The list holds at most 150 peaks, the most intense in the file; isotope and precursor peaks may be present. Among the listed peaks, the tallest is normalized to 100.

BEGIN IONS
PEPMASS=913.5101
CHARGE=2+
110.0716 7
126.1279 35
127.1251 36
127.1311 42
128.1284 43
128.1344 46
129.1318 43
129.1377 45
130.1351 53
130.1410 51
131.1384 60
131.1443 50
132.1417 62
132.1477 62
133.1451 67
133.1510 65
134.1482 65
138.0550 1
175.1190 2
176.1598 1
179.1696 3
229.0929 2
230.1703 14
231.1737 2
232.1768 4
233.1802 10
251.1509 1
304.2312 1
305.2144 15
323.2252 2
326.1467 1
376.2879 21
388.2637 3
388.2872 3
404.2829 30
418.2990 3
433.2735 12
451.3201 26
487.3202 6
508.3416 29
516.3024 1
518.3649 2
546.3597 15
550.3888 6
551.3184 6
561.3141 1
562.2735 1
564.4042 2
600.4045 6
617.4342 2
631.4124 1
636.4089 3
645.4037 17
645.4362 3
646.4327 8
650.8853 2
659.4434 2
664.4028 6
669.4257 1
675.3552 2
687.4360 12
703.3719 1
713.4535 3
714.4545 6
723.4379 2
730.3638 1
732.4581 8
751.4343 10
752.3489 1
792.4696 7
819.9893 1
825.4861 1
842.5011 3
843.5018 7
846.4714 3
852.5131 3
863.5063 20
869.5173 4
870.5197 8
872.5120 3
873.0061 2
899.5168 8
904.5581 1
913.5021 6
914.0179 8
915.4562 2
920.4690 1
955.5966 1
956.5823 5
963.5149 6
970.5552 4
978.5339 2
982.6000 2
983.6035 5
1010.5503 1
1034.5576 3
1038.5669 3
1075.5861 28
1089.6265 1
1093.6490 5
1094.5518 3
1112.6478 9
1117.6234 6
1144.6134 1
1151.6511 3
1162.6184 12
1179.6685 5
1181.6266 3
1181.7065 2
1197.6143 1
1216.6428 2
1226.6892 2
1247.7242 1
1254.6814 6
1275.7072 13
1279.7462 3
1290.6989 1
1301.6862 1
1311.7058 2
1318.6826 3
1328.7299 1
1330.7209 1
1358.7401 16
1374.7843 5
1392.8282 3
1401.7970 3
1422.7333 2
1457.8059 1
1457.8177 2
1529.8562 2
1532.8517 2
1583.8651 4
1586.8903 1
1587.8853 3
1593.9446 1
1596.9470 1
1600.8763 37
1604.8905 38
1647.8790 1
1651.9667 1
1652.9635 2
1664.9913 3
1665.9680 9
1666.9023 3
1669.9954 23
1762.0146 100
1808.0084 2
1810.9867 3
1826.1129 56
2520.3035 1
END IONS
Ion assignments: 451.32 (y1), 508.34 (y2), 645.40 (y3), 792.47 (y4), 863.51 (y5), 978.53 (y6), 1075.59 (y7), 1162.62 (y8), 1275.71 (y9), 1422.73 (y10), 404.28 (b1), 551.32 (b2), 664.40 (b3), 751.43 (b4), 963.51 (b6), 1034.56 (b7), 1181.63 (b8), 1318.68 (b9), 1144.61 (y8-H2O), 1358.74 (y10-CH4SO), 487.32 (b2-CH4SO), 600.40 (b3-CH4SO), 687.44 (b4-CH4SO), 899.52 (b6-CH4SO), 970.56 (b7-CH4SO), 1117.62 (b8-CH4SO), 1254.68 (b9-CH4SO), 1311.71 (b10-CH4SO), 376.29 (a1), 636.41 (a3), 723.44 (a4), 110.07 (imm H), 305.21 (intact tag), 126.13 (tag reporter), 127.13 (tag reporter), 127.13 (tag reporter), 128.13 (tag reporter), 128.13 (tag reporter), 129.13 (tag reporter), 129.14 (tag reporter), 130.14 (tag reporter), 130.14 (tag reporter), 131.14 (tag reporter), 131.14 (tag reporter), 132.14 (tag reporter), 132.15 (tag reporter), 133.15 (tag reporter), 133.15 (tag reporter), 134.15 (tag reporter)
Ranked matches:
1. [TMTpro]-VM[Oxidation]LSPDAFHGK[TMTpro], near certain
Modified residues: a TMTpro tag on the N-terminus, oxidation on M2 and a TMTpro tag on K11 | Elemental formula: C70[13C]14H134N16[15N]4O22S | Monoisotopic mass: 1825.0053 Da | Matched intensity: 68% | Bond coverage: 10 of 10 | From protein: 2,4-dienoyl-CoA reductase [(3E)-enoyl-CoA-producing], mitochondrial (DECR1, A0A9F2RAS1) | Location: 51-61 | Organism: Python bivittatus | Precursor neutral mass: 1825.006 Da | Order taken from the database: none

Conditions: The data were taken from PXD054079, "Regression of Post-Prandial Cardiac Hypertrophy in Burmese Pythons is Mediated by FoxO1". Organism of origin: Python bivittatus. Recorded for this sample: material: heart ventricle tissue; mixed: pooled feeding timepoints (TMT multiplex). Protease for the digest: trypsin. Acquisition instrument: Q Exactive HF-X. Processing: isotope clusters collapsed and converted to charge 1; other peaks left as measured.